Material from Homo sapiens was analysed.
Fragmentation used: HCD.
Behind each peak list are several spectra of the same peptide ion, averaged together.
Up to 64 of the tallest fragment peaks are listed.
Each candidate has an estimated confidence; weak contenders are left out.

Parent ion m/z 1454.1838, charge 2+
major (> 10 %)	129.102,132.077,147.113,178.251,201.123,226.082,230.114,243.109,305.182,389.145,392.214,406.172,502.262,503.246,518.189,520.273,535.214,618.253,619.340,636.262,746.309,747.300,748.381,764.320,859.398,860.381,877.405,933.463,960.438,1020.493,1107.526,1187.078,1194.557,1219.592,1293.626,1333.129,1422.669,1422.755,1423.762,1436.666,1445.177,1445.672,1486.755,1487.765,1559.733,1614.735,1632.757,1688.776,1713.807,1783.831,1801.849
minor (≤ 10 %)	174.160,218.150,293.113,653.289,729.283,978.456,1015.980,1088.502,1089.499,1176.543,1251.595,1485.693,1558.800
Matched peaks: [(147.113, "y1 +K"), (218.150, "y2 +A"), (305.182, "y3 +S"), (392.214, "y4 +S"), (520.273, "y5 +Q"), (619.340, "y6 +V"), (748.381, "y7 +E"), (933.463, "y9 +GQ"), (1020.493, "y10 +S"), (1107.526, "y11 +S"), (1194.557, "y12 +S"), (1293.626, "y13 +V"), (1422.669, "y14 +E"), (1559.733, "y15 +H"), (1688.776, "y16 +E"), (1801.849, "y17 +I"), (1015.980, "y19²⁺ +TQ"), (1187.078, "y22²⁺ +TQI"), (1251.595, "y23²⁺ +E"), (1333.129, "y24²⁺ +Y"), (243.109, "b2 +NQ"), (406.172, "b3 +Y"), (535.214, "b4 +E"), (636.262, "b5 +T"), (764.320, "b6 +Q"), (877.405, "b7 +I"), (978.456, "b8 +T"), (1219.592, "b10 +QI"), (1485.693, "b12 +EH"), (1614.735, "b13 +E"), (1713.807, "b14 +V"), (129.102, "y1-H2O"), (201.123, "y2-NH3"), (502.262, "y5-H2O"), (503.246, "y5-NH3"), (1176.543, "y12-H2O"), (226.082, "b2-NH3"), (389.145, "b3-NH3"), (518.189, "b4-NH3"), (618.253, "b5-H2O"), (746.309, "b6-H2O"), (747.300, "b6-NH3"), (859.398, "b7-H2O"), (860.381, "b7-NH3"), (960.438, "b8-H2O"), (1088.502, "b9-H2O"), (1445.177, "precursor-H2O²⁺"), (1445.672, "precursor-NH3²⁺"), (230.114, "int TQ"), (293.113, "int YE"), (1089.499, "b9-H2O isotope")]
Top hit: NQYETQITQIEHEVSSSGQEVQSSAK [0.99]
Elemental formula: C120H191N35O49
Theoretical neutral mass: 2906.3530 Da
Intensity explained: 88%
Bonds covered: 23 of 25
Source protein: Keratin, type I cytoskeletal 9 (KRT9, P35527)
Protein's organism: Homo sapiens
Order taken from the database: N1-Q2, G18-Q19